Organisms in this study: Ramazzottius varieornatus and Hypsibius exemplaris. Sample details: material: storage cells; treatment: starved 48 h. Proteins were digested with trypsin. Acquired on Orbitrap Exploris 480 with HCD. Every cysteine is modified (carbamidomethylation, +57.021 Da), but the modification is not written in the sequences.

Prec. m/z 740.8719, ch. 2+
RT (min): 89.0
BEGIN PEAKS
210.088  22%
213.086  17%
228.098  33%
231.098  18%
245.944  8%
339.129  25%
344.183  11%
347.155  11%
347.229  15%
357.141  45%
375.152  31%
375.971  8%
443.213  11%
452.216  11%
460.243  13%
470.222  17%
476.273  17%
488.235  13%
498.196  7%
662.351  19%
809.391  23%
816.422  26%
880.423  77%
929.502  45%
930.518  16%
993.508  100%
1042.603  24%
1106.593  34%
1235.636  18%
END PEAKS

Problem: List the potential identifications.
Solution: GSTEILAM[+15.9949]WETVK
Probability correct: 0.99

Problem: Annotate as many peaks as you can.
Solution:
  347.229 y3
  476.273 y4
  662.351 y5
  809.391 y6
  880.423 y7
  993.508 y8
  1106.593 y9
  1235.636 y10
  375.152 b4
  488.235 b5
  816.422 y7-CH4SO
  228.098 b3-H2O
  357.141 b4-H2O
  470.222 b5-H2O
  347.155 a4
  460.243 a5
  213.086 internal TE-H2O
  231.098 internal TE
  344.183 internal TEI